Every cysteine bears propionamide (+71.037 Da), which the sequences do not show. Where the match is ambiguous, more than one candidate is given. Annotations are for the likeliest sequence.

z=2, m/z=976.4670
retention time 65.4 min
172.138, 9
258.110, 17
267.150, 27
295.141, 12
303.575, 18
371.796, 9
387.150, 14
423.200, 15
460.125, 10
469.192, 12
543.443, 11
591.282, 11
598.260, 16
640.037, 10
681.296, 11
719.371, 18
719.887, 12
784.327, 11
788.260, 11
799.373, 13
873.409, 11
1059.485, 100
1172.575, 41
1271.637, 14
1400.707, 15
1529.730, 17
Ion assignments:
  1059.485 y8
  1172.575 y9
  267.150 a2
  1529.730 y12
  258.110 internal-QE
  598.260 internal-PYHAE
  423.200 b3
  1400.707 y11
  387.150 internal-QEE
  1271.637 y10
  799.373 y6
  295.141 b2
  591.282 y4
  681.296 b5
Suggested sequence: FFQEEVIPYHAEWEK - firm, 99%
Molecular formula: C94H126N20O26; Precursor mass error: +2.2 ppm; Share of listed intensity explained: 70%; Cleavages seen: 8 of 14; Protein match: Long-chain specific acyl-CoA dehydrogenase, mitochondrial (ACADL, A0AAA9U0U6); Position in protein: 70-84; Taxon: Bos taurus; Measured neutral mass: 1950.919 Da

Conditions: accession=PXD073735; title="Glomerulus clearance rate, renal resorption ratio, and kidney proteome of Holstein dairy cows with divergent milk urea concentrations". Sample origin: Bos taurus. The sample: strain: German Holstein; material: kidney cortex and medulla; medium: total mixed ration, 15% crude protein. Digestion protease: trypsin. The mass spectrometer was Q Exactive HF.